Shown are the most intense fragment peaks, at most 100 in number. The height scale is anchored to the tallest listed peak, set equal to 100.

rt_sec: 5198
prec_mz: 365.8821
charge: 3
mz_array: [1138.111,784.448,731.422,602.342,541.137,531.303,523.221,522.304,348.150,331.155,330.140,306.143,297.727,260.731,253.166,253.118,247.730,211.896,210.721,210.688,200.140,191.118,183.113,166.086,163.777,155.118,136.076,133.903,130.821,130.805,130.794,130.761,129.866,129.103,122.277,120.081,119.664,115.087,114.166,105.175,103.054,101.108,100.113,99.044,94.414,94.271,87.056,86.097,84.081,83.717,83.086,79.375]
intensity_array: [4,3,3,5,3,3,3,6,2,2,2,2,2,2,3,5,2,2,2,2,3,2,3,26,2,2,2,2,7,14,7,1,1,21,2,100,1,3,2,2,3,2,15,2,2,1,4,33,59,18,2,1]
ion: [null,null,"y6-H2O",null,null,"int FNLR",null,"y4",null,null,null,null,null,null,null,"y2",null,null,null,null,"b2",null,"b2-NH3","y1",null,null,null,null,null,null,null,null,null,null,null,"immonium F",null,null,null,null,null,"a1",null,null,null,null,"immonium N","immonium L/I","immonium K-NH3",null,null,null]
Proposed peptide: KAFNLRISF, probability 0.98
PTMs: none
Molecular formula: C52H82N14O12
Share of listed intensity explained: 62%
Measured neutral mass: 1094.624 Da

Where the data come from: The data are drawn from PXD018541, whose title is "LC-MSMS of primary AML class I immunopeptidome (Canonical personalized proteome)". Sample species: Homo sapiens. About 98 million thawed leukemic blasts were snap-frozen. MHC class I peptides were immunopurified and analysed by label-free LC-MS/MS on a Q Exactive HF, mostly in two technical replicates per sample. Sample conditions: material: leukemic blasts; clinical group: acute myeloid leukemia; extract: MHC class I peptides. Digestion enzyme: none used. Acquisition instrument: Q Exactive HF.